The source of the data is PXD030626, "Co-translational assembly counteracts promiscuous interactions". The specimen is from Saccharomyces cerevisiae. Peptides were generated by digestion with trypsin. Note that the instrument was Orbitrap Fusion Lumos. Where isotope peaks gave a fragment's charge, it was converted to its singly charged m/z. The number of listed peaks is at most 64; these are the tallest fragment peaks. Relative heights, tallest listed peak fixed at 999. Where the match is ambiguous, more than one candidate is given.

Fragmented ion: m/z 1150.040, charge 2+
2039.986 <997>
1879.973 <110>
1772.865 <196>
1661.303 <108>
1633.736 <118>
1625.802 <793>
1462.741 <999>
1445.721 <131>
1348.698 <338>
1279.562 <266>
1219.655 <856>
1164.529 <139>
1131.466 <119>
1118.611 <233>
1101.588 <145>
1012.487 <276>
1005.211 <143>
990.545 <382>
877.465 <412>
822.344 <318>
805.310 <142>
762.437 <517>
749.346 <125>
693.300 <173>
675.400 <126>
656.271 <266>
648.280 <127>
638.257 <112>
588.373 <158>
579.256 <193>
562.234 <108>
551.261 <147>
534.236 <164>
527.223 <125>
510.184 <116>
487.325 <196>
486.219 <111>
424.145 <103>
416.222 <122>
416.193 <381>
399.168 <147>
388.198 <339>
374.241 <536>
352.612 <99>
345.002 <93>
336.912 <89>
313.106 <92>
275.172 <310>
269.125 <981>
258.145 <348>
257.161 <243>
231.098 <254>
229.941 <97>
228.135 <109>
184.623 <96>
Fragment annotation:
| m/z | ion |
|---|---|
| 1462.741 | y13 |
| 269.125 | int. PGN |
| 1219.655 | y11 |
| 1625.802 | y14 |
| 374.241 | y3 |
| 762.437 | y7 |
| 877.465 | y8 |
| 990.545 | y9 |
| 416.193 | int. PGNF |
| 258.145 | y2-NH3 |
| 1348.698 | y12 |
| 275.172 | y2 |
| 1012.487 | y18-NH3++ |
| 656.271 | b6-H2O |
| 231.098 | a2 |
| 257.161 | y2-H2O |
| 1118.611 | y10 |
| 1772.865 | y15 |
| 487.325 | y4 |
| 579.256 | int. PGNFY |
| 693.300 | int. PGNFYN |
| 588.373 | y5 |
| 1101.588 | y10-NH3 |
| 1445.721 | y13-NH3 |
| 675.400 | y6 |
| 510.184 | b5-NH3 |
| 228.135 | int. VQ |
Matches:
1. EEPGNFYNETQLDSSTIVQK [0.99]
Calculated monoisotopic mass: 2298.0652 Da
Matched intensity: 67%
Cleavages seen: 14 of 19
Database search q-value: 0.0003
From protein: DNA mismatch repair protein MSH6 (MSH6, Q03834)
Residues: 442-461
Observed mass: 2298.065 Da
Order taken from the database: E1-N5, Q19-K20